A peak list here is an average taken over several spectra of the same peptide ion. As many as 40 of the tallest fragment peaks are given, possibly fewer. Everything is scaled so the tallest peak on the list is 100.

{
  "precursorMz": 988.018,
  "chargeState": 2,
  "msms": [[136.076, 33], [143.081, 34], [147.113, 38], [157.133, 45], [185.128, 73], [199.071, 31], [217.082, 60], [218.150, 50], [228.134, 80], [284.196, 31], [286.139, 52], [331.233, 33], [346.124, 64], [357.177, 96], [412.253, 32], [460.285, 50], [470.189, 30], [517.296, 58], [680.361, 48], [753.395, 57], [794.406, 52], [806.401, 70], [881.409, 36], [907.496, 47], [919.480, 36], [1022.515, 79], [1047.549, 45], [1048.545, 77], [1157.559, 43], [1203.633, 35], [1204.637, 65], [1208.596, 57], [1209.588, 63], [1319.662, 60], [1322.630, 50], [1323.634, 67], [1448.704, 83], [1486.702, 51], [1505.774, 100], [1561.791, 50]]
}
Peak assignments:
136.08,imm(Y)
147.11,y1
286.14,b3
357.18,b4
753.40,y13²⁺
1505.77,y13
Proposed peptide: GIDALPLTGQYTHYALNK (toss-up)

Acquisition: Sample from Escherichia coli. Dissociation method: HCD.